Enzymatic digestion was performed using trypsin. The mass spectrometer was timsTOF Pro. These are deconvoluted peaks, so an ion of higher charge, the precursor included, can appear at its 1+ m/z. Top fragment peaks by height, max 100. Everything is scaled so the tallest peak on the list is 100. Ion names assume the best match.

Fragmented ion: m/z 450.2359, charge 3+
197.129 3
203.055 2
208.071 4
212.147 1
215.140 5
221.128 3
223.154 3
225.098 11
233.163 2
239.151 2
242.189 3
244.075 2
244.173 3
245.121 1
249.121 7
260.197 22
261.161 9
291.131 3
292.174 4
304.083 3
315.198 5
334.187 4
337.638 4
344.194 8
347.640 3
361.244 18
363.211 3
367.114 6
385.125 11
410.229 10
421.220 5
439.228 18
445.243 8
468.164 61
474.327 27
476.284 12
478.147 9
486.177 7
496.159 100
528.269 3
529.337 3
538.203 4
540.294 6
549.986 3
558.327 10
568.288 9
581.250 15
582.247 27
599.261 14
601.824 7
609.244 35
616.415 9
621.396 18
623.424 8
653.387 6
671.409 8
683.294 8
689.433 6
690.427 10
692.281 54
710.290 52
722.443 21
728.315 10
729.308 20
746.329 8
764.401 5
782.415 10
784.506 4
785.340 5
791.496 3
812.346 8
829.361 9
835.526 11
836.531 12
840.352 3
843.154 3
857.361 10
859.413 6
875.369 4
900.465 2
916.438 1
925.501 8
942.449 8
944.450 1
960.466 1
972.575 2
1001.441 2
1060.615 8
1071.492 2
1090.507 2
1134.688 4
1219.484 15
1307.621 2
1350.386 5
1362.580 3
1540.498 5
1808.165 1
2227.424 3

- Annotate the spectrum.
  260.20 = y2, 361.24 = y3, 474.33 = y4, 621.40 = y5, 722.44 = y6, 835.53 = y7, 875.37 = b7, 496.16 = b4-H2O, 609.24 = b5-H2O, 710.29 = b6-H2O, 857.36 = b7-H2O, 1071.49 = b9-H2O, 439.23 = SHIT internal

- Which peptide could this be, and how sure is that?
  EC[Carbamidomethyl]SHITFLTIK (prob. 0.99)